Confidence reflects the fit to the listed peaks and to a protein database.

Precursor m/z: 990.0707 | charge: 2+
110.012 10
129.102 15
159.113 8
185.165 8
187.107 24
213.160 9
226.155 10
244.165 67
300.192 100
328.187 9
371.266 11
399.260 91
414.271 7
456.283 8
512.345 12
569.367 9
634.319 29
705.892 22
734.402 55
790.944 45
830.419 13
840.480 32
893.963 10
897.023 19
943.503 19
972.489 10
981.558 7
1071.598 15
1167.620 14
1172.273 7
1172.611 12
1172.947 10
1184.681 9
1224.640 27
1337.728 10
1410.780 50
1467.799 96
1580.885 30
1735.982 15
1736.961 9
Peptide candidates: {"SVIVIGPELKLNQC[Propionamide]GLPK": "fair, 70%", "other": "speculative, 30%"}
Identified fragments: 129.102: y1-H2O, 159.113: a2, 185.165: int VI-CO, 187.107: b2, 213.160: int VI, 226.155: y2-H2O, 244.165: y2, 300.192: b3, 371.266: a4, 399.260: b4, 414.271: y4, 512.345: b5, 569.367: b6, 705.892: y12++, 734.402: y13++, 790.944: y14++, 830.419: y7, 840.480: y15++, 897.023: y16++, 943.503: y8, 981.558: p-NH3++, 1071.598: y9, 1184.681: y10, 1410.780: y12, 1467.799: y13, 1580.885: y14, 1735.982: b16

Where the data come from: Organism: Akkermansia muciniphila ATCC BAA-835. Sample details: strain: MucT (ATCC BAA-835); material: cells; medium: basal medium; treatment: vehicle control; time: 21 h. Protease: trypsin. Run on Orbitrap Exploris 480, fragmented with HCD.